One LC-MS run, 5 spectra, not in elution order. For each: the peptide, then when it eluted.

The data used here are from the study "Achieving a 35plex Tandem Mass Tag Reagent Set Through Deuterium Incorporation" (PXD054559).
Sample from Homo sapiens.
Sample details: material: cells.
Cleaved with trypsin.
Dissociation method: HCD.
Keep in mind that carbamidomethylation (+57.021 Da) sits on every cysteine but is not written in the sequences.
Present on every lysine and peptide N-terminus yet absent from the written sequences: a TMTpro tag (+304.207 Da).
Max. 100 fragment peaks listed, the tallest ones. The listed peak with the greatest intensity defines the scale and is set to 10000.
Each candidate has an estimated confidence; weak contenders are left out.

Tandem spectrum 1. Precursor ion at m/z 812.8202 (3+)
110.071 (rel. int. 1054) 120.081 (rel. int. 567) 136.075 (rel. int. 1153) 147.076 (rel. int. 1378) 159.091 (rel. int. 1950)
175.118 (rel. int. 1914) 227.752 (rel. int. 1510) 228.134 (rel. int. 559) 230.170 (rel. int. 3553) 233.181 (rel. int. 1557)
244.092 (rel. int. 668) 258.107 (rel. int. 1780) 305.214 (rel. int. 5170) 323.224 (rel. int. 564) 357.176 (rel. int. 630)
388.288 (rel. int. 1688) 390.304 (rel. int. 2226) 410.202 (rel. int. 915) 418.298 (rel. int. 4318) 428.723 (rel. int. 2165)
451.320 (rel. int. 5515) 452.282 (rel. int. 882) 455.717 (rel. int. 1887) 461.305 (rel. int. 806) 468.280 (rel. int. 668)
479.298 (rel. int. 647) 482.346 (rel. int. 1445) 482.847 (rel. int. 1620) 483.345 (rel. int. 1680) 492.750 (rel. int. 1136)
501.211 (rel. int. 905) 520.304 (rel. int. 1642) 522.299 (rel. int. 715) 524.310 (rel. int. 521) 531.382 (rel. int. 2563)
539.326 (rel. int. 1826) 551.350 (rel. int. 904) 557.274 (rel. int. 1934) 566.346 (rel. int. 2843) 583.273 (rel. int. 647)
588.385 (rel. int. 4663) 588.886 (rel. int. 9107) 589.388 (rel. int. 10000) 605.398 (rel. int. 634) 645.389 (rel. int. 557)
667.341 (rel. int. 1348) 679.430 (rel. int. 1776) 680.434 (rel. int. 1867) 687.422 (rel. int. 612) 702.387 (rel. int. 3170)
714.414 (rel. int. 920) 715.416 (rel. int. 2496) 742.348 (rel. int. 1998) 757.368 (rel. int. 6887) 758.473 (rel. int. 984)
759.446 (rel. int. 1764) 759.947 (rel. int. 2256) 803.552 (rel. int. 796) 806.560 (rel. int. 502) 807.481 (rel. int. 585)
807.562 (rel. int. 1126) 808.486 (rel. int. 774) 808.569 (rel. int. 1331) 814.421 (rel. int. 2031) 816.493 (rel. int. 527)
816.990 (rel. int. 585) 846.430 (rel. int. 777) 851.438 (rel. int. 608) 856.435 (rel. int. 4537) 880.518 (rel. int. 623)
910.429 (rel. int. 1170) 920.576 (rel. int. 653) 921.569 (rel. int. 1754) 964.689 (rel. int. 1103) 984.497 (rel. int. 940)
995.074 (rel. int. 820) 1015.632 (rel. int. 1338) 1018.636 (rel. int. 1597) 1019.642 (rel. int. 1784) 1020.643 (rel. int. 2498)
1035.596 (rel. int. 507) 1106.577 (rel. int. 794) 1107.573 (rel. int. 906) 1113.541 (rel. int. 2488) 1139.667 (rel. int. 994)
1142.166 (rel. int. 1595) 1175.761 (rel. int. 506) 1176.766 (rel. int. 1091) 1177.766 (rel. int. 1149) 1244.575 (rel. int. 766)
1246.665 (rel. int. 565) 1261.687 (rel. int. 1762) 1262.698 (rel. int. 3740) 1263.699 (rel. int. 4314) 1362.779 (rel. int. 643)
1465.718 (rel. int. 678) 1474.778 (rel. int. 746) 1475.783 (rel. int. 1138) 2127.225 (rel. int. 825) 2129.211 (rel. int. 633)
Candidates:
* IIKPDPEDLQLDK, probability 99%
Annotated peaks: 451.320: y1 +K; 566.346: y2 +D; 679.430: y3 +L; 807.481: y4 +Q; 920.576: y5 +L; 1035.596: y6 +D; 1261.687: y8 +PE; 418.298: b1 +I; 531.382: b2 +I; 482.346: b3(2+) +K; 1175.761: b5 +PD; 588.385: b5(2+); 390.304: a1; 305.214: cleaved tag; 482.847: b3(2+)+i; 483.345: b3(2+)+2i
Eluted at 69.9 min

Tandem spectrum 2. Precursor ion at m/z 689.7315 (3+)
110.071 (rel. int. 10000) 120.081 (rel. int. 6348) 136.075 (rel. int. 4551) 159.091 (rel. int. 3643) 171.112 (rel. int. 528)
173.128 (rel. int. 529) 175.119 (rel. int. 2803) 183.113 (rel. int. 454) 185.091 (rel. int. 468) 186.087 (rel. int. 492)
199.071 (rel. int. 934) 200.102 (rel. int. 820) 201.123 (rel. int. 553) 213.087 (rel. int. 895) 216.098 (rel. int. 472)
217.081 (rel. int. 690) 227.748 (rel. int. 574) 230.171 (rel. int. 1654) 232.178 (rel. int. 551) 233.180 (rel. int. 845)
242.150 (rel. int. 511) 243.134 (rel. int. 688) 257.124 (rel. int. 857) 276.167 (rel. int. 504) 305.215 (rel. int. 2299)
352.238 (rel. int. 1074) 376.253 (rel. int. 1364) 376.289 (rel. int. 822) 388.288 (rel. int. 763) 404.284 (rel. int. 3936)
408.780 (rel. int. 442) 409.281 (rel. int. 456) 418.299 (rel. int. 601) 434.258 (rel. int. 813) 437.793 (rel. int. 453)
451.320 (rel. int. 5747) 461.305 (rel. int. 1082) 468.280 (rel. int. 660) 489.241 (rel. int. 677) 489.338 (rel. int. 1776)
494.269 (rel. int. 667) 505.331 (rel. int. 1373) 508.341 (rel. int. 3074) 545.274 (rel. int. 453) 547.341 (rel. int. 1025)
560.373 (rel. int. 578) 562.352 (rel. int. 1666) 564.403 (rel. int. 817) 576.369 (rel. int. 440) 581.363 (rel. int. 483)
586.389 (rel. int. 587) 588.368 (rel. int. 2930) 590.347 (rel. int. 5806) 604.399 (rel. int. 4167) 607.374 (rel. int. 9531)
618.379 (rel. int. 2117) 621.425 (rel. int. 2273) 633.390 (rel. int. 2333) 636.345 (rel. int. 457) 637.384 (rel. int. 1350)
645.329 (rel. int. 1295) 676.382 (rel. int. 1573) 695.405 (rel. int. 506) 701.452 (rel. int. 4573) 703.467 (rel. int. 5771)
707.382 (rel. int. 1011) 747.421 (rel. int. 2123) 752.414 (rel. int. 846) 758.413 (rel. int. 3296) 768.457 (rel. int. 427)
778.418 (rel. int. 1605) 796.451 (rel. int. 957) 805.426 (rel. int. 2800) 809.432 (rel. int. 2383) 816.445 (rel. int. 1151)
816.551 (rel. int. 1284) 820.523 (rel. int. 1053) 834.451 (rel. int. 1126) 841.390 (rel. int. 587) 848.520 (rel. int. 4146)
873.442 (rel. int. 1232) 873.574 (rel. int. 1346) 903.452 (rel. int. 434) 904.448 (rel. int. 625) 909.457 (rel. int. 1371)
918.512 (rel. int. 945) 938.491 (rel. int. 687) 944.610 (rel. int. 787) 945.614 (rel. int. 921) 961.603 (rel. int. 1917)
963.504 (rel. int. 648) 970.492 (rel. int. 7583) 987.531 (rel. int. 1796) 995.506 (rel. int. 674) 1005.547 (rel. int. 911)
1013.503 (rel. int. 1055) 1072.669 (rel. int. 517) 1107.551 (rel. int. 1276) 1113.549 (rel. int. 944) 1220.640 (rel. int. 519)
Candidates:
* VTVVLGAQWGDEGK, probability 99%
Annotated peaks: 451.320: y1 +K; 508.341: y2 +G; 637.384: y3 +E; 752.414: y4 +D; 809.432: y5 +G; 995.506: y6 +W; 404.284: b1 +V; 505.331: b2 +T; 604.399: b3 +V; 703.467: b4 +V; 816.551: b5 +L; 873.574: b6 +G; 944.610: b7 +A; 1072.669: b8 +Q; 586.389: b3-H2O; 376.289: a1; 242.150: int LGA; 257.124: int GAQ; 159.091: immonium W; 305.215: cleaved tag; 945.614: b7+i
Eluted at 78.2 min

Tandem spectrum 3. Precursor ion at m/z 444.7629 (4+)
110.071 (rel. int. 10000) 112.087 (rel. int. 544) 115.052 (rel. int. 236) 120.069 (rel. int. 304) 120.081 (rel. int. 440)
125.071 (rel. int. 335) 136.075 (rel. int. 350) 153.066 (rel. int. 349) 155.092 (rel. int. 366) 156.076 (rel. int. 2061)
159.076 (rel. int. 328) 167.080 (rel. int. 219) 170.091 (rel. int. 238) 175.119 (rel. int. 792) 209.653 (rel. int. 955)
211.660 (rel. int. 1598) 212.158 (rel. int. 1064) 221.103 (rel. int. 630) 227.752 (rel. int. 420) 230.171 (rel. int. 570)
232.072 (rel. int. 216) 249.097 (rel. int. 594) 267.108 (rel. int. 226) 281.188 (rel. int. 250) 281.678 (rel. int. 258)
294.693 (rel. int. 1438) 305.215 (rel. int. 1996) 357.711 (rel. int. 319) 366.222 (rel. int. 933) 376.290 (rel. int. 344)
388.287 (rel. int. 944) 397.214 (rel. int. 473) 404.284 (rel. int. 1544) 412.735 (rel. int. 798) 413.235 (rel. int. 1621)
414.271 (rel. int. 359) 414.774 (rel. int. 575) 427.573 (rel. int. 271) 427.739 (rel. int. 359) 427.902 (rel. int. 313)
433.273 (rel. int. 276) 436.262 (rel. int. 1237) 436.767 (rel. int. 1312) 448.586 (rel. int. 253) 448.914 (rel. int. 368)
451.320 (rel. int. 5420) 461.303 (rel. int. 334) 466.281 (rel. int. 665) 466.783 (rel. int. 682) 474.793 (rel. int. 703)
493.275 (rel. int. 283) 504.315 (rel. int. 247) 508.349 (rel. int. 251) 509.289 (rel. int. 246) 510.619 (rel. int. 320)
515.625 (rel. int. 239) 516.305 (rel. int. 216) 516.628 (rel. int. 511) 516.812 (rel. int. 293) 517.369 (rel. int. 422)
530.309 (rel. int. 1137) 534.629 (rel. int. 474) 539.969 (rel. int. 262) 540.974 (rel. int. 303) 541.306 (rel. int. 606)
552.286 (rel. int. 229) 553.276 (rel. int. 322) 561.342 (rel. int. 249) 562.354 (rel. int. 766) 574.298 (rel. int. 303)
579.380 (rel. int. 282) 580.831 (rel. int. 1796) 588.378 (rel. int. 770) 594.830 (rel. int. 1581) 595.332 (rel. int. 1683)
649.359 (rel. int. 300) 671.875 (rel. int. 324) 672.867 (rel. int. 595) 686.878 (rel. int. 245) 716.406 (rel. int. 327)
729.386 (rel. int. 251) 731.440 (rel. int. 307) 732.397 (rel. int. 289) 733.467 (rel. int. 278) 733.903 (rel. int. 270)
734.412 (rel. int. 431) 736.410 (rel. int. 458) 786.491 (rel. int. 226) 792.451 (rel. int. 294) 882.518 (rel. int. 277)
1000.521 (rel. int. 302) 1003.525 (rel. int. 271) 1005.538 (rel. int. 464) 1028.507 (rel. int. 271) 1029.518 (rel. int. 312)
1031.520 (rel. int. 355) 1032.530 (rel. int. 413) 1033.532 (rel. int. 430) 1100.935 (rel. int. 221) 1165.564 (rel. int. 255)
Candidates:
* VLREEQEHK, probability 99%
Annotated peaks: 451.320: y1 +K; 588.378: y2 +H; 294.693: y2(2+); 552.286: y6(2+); 686.878: y8(2+) +LR; 404.284: b1 +V; 517.369: b2 +L; 466.281: b5(2+) +REE; 530.309: b6(2+) +Q; 594.830: b7(2+) +E; 376.290: a1; 110.071: immonium H; 112.087: immonium R-NH3; 305.215: cleaved tag; 466.783: b5(2+)+i; 595.332: b7(2+)+i
Eluted at 17.2 min

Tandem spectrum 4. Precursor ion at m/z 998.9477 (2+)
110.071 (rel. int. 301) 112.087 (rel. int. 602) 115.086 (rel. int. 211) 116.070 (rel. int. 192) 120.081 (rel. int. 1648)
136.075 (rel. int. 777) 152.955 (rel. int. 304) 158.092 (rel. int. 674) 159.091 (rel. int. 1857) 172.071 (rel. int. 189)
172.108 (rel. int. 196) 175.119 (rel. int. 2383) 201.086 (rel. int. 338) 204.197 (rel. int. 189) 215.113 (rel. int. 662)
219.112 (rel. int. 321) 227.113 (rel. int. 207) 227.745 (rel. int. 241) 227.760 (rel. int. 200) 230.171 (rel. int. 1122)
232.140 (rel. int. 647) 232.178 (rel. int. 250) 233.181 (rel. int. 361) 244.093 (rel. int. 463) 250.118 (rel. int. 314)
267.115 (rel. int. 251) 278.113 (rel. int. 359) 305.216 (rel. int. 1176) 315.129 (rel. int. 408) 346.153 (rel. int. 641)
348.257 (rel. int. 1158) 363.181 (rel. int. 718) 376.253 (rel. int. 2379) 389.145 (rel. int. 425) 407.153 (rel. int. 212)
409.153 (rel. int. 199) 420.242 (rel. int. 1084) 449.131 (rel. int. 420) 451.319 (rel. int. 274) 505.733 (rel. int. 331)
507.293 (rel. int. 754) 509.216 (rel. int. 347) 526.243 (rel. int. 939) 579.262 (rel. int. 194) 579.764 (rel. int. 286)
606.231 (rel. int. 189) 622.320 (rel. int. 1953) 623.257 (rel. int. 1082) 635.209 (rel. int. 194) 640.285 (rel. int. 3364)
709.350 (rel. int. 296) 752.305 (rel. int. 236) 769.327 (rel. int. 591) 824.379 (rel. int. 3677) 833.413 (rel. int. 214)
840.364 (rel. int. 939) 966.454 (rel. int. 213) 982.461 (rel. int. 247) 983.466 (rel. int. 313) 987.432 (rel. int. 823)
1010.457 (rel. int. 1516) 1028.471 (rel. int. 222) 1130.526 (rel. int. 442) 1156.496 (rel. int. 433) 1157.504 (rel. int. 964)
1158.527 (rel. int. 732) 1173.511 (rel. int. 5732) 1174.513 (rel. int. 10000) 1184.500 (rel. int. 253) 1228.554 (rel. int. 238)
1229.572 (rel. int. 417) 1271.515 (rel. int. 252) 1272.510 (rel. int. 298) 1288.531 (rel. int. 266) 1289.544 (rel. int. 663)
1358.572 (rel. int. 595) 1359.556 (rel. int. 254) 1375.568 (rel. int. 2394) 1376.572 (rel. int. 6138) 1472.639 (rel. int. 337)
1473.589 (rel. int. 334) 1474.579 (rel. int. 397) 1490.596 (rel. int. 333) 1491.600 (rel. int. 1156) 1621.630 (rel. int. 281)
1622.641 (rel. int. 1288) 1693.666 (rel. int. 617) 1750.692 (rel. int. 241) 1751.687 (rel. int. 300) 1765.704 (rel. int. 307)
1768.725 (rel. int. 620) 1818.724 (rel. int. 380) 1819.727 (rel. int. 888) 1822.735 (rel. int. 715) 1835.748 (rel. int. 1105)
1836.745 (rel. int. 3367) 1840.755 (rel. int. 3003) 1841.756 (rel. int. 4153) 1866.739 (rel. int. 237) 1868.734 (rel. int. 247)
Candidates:
* AMDSDWFAENYMGR, probability 99%
Annotated peaks: 175.119: y1 +R; 232.140: y2 +G; 363.181: y3 +M; 526.243: y4 +Y; 640.285: y5 +N; 769.327: y6 +E; 840.364: y7 +A; 987.432: y8 +F; 1173.511: y9 +W; 1288.531: y10 +D; 1375.568: y11 +S; 1490.596: y12 +D; 1621.630: y13 +M; 376.253: b1 +A; 507.293: b2 +M; 622.320: b3 +D; 709.350: b4 +S; 824.379: b5 +D; 1010.457: b6 +W; 1228.554: b8 +FA; 158.092: y1-NH3; 215.113: y2-NH3; 346.153: y3-NH3; 509.216: y4-NH3; 623.257: y5-NH3; 752.305: y6-NH3; 1156.496: y9-NH3; 1271.515: y10-NH3; 348.257: a1; 982.461: a6; 201.086: int AE; 219.112: int FA; 244.093: int EN; 250.118: int NY-CO; 278.113: int NY; 315.129: int AEN; 389.145: int SDW; 407.153: int ENY; 409.153: int NYM; 449.131: int MDSD; 112.087: immonium R-NH3; 120.081: immonium F; 136.075: immonium Y; 159.091: immonium W; 305.216: cleaved tag; 1272.510: y10-NH3+i
Eluted at 71.5 min

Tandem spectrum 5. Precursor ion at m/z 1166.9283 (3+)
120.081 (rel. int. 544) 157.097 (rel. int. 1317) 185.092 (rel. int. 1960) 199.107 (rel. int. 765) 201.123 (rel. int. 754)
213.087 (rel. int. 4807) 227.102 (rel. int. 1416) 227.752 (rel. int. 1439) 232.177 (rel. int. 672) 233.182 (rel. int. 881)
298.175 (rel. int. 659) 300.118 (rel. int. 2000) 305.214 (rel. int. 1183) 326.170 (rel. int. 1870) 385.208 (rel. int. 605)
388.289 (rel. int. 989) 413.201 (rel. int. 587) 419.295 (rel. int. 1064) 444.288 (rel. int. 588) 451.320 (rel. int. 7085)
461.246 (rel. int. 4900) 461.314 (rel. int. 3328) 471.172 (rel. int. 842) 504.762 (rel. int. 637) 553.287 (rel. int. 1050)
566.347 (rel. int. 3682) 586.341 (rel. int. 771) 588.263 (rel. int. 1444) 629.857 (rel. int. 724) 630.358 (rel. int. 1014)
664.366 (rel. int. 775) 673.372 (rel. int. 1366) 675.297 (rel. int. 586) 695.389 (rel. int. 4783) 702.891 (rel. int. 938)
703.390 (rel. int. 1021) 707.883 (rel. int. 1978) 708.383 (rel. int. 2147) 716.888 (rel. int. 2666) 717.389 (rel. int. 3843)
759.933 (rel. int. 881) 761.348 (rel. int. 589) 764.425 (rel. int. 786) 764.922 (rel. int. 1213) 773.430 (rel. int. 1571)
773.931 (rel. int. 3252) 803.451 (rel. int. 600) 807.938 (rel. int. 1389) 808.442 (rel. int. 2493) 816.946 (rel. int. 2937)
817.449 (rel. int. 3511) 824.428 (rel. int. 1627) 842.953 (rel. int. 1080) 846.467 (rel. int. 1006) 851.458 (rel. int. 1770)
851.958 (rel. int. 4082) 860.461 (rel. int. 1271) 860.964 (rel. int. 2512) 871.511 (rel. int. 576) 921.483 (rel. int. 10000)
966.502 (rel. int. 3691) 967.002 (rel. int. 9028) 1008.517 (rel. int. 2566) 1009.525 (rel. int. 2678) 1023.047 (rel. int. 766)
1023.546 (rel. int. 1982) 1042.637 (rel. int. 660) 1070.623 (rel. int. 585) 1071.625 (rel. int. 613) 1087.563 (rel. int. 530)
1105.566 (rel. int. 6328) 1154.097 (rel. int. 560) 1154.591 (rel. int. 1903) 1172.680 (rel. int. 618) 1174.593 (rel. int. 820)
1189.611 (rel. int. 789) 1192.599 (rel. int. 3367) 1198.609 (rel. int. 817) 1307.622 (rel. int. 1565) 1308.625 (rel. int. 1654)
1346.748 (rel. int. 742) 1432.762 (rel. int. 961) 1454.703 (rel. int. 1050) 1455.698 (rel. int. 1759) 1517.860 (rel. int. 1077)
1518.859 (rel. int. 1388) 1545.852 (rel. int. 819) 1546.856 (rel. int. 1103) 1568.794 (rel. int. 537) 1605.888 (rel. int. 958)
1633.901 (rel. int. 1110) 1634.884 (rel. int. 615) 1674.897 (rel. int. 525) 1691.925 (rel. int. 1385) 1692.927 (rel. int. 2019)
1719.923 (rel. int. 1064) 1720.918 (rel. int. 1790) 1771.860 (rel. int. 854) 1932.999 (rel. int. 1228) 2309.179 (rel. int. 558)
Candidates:
* RPPSQSLTSSSLSSPDIFDSPSPEEDK, probability 99%
Annotated peaks: 451.320: y1 +K; 566.347: y2 +D; 695.389: y3 +E; 824.428: y4 +E; 921.483: y5 +P; 461.246: y5(2+); 1008.517: y6 +S; 504.762: y6(2+); 1105.566: y7 +P; 553.287: y7(2+); 1192.599: y8 +S; 1307.622: y9 +D; 1454.703: y10 +F; 461.314: b1 +R; 1070.623: b7; 586.341: b8(2+) +T; 629.857: b9(2+) +S; 673.372: b10(2+) +S; 1432.762: b11 +S; 716.888: b11(2+); 1545.852: b12 +L; 773.430: b12(2+); 816.946: b13(2+) +S; 1719.923: b14 +S; 860.461: b14(2+); 966.502: b16(2+) +PD; 1023.047: b17(2+) +I; 1154.097: b19(2+) +FD; 1087.563: y7-H2O; 1174.593: y8-H2O; 664.366: b10-H2O(2+); 707.883: b11-H2O(2+); 708.383: b11-NH3(2+); 764.425: b12-H2O(2+); 764.922: b12-NH3(2+); 807.938: b13-H2O(2+); 851.458: b14-H2O(2+); 851.958: b14-NH3(2+); 1042.637: a7; 1517.860: a12; 1691.925: a14; 157.097: int PS-CO; 185.092: int PS; 199.107: int PE-CO; 201.123: int SL; 213.087: int PD; 227.102: int PE; 300.118: int SPD; 326.170: int PDI; 385.208: int LSSP; 413.201: int SPDI; 471.172: int PEED; 588.263: int PDIFD; 675.297: int PDIFDS; 120.081: immonium F; 305.214: cleaved tag; 630.358: b9(2+)+i; 717.389: b11(2+)+i; 808.442: b13-H2O(2+)+i; 817.449: b13(2+)+i; 860.964: b14(2+)+i; 1009.525: y6+i; 1071.625: b7+i; 1308.625: y9+i; 1455.698: y10+i; 1518.859: a12+i; 1546.856: b12+i; 1692.927: a14+i; 1720.918: b14+i
Eluted at 61.7 min